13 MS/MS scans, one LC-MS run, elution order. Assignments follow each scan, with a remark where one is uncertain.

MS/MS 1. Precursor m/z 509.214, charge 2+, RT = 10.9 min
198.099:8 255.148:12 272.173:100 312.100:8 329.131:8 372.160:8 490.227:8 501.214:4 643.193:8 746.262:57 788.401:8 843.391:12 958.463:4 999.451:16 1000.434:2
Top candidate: YC(cam)QMYPR (prob. 0.60)
Fragment annotation: 255.148 = y2-NH3, 272.173 = y2, 746.262 = b5

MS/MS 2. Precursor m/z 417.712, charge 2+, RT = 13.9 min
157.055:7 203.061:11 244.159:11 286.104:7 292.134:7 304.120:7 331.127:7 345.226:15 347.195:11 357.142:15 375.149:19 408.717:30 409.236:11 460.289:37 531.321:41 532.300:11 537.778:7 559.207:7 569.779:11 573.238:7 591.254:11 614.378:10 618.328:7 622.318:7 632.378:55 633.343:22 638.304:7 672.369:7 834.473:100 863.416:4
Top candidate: DSTIASQI (prob. 0.85)
Monoisotopic mass: 833.4131 Da
Share of listed intensity explained: 34%
Fragment annotation: 203.061 = b2, 286.104 = b3-H2O, 304.120 = b3, 347.195 = y3, 408.717 = p-H2O++, 531.321 = y5, 614.378 = y6-H2O, 632.378 = y6

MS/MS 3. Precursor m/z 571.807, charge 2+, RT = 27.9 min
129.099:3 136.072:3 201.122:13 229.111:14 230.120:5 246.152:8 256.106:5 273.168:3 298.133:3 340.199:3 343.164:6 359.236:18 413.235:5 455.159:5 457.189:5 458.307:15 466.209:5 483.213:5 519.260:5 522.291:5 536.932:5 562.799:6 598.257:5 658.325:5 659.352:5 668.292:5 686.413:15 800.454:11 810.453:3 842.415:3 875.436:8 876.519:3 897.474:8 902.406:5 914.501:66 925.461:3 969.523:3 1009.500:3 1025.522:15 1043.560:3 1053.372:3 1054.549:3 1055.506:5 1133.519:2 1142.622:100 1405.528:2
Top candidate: VENNDLVIAR (prob. 0.99)
Monoisotopic mass: 1141.6091 Da
Share of listed intensity explained: 74%
Fragment annotation: 201.122 = a2, 229.111 = b2, 246.152 = y2, 343.164 = b3, 359.236 = y3, 457.189 = b4, 458.307 = y4, 522.291 = y9++, 562.799 = p-H2O++, 668.292 = b6-NH3, 686.413 = y6, 800.454 = y7, 897.474 = b8, 914.501 = y8, 1025.522 = y9-H2O, 1043.560 = y9, 1142.622 = p

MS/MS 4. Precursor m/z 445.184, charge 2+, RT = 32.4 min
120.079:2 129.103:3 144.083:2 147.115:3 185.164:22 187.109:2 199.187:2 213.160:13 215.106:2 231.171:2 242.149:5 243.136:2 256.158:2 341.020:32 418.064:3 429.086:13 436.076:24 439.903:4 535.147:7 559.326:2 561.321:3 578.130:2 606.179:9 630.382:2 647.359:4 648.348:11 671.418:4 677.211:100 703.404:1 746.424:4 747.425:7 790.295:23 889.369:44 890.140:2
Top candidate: VDC(cam)AC(cam)HK (prob. 0.90)
Monoisotopic mass: 888.3582 Da
Share of listed intensity explained: 23%
Fragment annotation: 129.103 = y1-H2O, 147.115 = y1, 187.109 = a2, 215.106 = b2, 606.179 = b5, 790.295 = y6, 889.369 = p

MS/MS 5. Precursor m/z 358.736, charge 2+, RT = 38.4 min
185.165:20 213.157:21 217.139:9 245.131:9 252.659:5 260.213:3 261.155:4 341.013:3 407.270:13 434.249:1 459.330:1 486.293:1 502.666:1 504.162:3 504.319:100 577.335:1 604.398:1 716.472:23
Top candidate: VLSAAKK (prob. 0.30); else VISAAKK (prob. 0.30)
Fragment annotation (top candidate): 185.165 = a2, 213.157 = b2, 252.659 = y5++, 486.293 = y5-H2O, 504.319 = y5, 716.472 = p

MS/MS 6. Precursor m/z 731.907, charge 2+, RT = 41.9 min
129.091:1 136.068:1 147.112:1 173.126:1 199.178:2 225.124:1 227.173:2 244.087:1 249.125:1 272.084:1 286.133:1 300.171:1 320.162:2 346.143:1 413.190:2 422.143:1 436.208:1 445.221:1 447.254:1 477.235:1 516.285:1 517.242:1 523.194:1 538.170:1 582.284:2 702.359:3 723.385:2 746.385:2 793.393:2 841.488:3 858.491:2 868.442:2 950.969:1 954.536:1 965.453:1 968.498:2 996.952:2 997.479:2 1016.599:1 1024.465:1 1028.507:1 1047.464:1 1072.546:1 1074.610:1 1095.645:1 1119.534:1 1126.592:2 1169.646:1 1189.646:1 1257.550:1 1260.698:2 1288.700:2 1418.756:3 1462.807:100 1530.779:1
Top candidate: TFAATIPRPFSVR (prob. 0.90)
Monoisotopic mass: 1461.8092 Da
Share of listed intensity explained: 62%
Fragment annotation: 249.125 = b2, 320.162 = b3, 858.491 = b8, 1189.646 = b11, 1288.700 = b12, 1462.807 = p

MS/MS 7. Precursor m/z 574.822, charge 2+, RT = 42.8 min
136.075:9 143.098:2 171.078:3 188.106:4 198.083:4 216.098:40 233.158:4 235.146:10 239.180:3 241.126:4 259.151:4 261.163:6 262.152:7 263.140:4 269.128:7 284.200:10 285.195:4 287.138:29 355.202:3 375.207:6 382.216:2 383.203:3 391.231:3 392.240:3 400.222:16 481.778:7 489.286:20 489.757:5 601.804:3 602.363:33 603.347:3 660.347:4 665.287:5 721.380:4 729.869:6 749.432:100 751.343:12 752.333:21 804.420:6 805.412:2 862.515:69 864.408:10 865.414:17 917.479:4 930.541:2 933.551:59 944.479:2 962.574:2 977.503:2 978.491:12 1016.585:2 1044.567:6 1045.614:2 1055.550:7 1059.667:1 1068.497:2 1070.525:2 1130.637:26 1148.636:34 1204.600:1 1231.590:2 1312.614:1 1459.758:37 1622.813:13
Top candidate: NTAIFINISR (prob. 0.99)
Monoisotopic mass: 1147.6350 Da
Share of listed intensity explained: 60%
Fragment annotation: 188.106 = a2, 198.083 = b2-H2O, 216.098 = b2, 261.163 = internal-IF, 262.152 = y2, 269.128 = b3-H2O, 287.138 = b3, 375.207 = internal-FIN, 382.216 = b4-H2O, 383.203 = b4-NH3, 400.222 = b4, 489.286 = y4, 602.363 = y5, 749.432 = y6, 862.515 = y7, 933.551 = y8, 1016.585 = y9-H2O, 1148.636 = p

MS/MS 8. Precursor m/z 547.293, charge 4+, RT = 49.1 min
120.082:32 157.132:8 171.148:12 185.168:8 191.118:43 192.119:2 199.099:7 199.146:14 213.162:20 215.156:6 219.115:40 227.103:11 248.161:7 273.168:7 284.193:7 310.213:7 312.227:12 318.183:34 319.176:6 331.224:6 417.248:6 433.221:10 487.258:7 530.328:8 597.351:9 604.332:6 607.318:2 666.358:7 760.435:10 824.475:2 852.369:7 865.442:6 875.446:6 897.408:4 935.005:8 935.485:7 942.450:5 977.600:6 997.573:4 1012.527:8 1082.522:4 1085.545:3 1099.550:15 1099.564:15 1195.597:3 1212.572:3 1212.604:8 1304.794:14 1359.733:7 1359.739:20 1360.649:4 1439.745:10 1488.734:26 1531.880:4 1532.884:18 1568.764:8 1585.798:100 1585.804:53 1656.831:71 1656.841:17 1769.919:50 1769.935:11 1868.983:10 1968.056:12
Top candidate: AFVVLAPEFLSHDRDQLTK (prob. 0.99)
Monoisotopic mass: 2185.1532 Da
Share of listed intensity explained: 68%
Fragment annotation: 120.082 = imm. F, 171.148 = internal-VV-CO, 185.168 = internal-VL-CO, 191.118 = a2, 192.119 = a2 isotope, 199.146 = internal-VV, 213.162 = internal-VL, 219.115 = b2, 227.103 = internal-PE, 248.161 = y2, 284.193 = internal-VLA, 312.227 = internal-VVL, 318.183 = b3, 417.248 = b4, 487.258 = internal-PEFL, 530.328 = b5, 604.332 = y5, 760.435 = y6, 875.446 = y7, 935.005 = y16++, 1012.527 = y8, 1082.522 = y9-NH3, 1099.550 = y9, 1195.597 = y10-NH3, 1212.604 = y10, 1359.733 = y11, 1488.734 = y12, 1568.764 = y13-NH3, 1585.798 = y13, 1656.831 = y14, 1769.919 = y15, 1868.983 = y16, 1968.056 = y17

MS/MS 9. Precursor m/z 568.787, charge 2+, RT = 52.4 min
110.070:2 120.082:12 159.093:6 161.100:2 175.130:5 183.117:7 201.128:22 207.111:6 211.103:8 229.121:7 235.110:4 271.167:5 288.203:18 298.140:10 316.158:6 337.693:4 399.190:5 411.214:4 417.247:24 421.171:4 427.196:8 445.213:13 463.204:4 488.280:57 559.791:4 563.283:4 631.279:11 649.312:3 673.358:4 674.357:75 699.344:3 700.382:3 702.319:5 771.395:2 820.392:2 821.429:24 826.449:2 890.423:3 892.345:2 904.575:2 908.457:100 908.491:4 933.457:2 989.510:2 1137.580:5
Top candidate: EVSFWAELR (prob. 0.99)
Monoisotopic mass: 1135.5662 Da
Share of listed intensity explained: 87%
Fragment annotation: 120.082 = imm. F, 159.093 = imm. W, 201.128 = a2, 207.111 = internal-SF-CO, 211.103 = b2-H2O, 229.121 = b2, 235.110 = internal-SF, 271.167 = y2-NH3, 288.203 = y2, 298.140 = b3-H2O, 316.158 = b3, 337.693 = y5++, 411.214 = y6++, 417.247 = y3, 445.213 = b4-H2O, 463.204 = b4, 488.280 = y4, 559.791 = p-H2O++, 631.279 = b5-H2O, 649.312 = b5, 674.357 = y5, 702.319 = b6-H2O, 821.429 = y6, 890.423 = y7-H2O, 908.457 = y7, 989.510 = y8-H2O

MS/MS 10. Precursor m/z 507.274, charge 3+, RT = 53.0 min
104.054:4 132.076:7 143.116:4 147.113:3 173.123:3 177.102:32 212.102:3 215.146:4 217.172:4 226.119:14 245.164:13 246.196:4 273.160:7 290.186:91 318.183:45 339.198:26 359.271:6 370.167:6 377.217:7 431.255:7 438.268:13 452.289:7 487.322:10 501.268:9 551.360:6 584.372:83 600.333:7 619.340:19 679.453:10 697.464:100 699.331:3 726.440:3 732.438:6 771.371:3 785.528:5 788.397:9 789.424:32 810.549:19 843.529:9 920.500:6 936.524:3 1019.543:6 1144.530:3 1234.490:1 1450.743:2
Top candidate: IAASSAVMGLIETTR (prob. 0.90)
Monoisotopic mass: 1518.8076 Da
Share of listed intensity explained: 16%
Fragment annotation: 104.054 = imm. M, 377.217 = y3, 501.268 = b6, 600.333 = b7, 619.340 = y5, 732.438 = y6, 788.397 = b9, 789.424 = y7, 920.500 = y8, 1019.543 = y9

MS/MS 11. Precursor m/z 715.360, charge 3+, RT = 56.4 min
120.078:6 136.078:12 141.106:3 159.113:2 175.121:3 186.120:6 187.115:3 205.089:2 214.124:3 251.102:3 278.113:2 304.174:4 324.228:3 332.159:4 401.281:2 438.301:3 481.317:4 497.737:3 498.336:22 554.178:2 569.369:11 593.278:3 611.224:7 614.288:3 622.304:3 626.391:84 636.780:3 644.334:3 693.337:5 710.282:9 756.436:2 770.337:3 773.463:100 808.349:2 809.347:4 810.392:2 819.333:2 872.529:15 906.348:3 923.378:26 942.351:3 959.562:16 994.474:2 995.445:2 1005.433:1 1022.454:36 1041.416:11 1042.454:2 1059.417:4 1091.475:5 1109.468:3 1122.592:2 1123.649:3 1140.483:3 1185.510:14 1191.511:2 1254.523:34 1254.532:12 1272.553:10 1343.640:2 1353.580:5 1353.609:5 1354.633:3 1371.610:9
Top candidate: NVVGDHADDVYSVFGAPILR (prob. 0.99)
Monoisotopic mass: 2143.0698 Da
Share of listed intensity explained: 75%
Fragment annotation: 120.078 = imm. F, 136.078 = imm. Y, 175.121 = y1, 186.120 = a2, 214.124 = b2, 251.102 = internal-YS, 324.228 = internal-PIL, 401.281 = y3, 481.317 = y4-NH3, 498.336 = y4, 569.369 = y5, 593.278 = b11++, 622.304 = b6, 626.391 = y6, 636.780 = b12++, 693.337 = b7, 756.436 = y7-NH3, 773.463 = y7, 808.349 = b8, 872.529 = y8, 906.348 = b9-NH3, 923.378 = b9, 959.562 = y9, 1005.433 = b10-NH3, 1022.454 = b10, 1122.592 = y10, 1185.510 = b11, 1254.532 = b12-H2O, 1272.553 = b12, 1353.609 = b13-H2O, 1354.633 = b13-NH3, 1371.610 = b13

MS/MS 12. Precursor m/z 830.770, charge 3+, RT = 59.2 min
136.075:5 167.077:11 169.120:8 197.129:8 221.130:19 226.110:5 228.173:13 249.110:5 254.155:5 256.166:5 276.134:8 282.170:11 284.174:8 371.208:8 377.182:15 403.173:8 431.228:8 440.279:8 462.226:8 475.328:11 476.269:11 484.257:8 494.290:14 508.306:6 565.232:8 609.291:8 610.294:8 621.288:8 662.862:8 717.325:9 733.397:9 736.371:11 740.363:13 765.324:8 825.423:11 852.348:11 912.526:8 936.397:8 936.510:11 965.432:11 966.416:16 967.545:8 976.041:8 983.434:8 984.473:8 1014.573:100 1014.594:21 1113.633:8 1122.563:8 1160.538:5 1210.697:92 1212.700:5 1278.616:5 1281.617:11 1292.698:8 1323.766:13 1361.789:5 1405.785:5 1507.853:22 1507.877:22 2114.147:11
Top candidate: TFQYQDSLPSLPVPALEESLKK (prob. 0.90)
Monoisotopic mass: 2489.3054 Da
Share of listed intensity explained: 53%
Fragment annotation: 136.075 = imm. Y, 197.129 = internal-PV, 221.130 = a2, 276.134 = internal-FQ, 377.182 = b3, 475.328 = y4, 494.290 = internal-PSLPV, 733.397 = y6, 765.324 = b6-H2O, 852.348 = b7-H2O, 965.432 = b8-H2O, 966.416 = b8-NH3, 967.545 = y18-NH3++, 976.041 = y18++, 983.434 = b8, 1014.573 = y9, 1113.633 = y10, 1210.697 = y11, 1323.766 = y12, 1507.877 = y14, 2114.147 = y19

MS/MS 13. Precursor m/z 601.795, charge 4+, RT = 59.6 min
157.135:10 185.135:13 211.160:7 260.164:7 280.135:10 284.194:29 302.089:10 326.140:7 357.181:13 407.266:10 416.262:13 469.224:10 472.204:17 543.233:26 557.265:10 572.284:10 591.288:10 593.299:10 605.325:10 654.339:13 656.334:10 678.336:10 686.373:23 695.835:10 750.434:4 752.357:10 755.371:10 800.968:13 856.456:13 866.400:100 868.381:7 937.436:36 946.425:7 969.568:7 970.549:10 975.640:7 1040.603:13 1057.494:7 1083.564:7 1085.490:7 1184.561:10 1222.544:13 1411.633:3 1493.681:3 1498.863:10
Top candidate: AIVAGDEVAQEVDAVAPDC(cam)SFLK (prob. 0.90)
Monoisotopic mass: 2403.1628 Da
Share of listed intensity explained: 51%
Fragment annotation: 157.135 = a2, 185.135 = b2, 284.194 = b3, 357.181 = internal-QEV, 407.266 = y3, 469.224 = y8++, 472.204 = internal-QEVD, 654.339 = y5, 656.334 = b7, 752.357 = y6-NH3, 755.371 = b8, 866.400 = y7, 937.436 = y8, 1083.564 = b11, 1222.544 = y11

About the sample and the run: The proteins underwent trypsin digestion.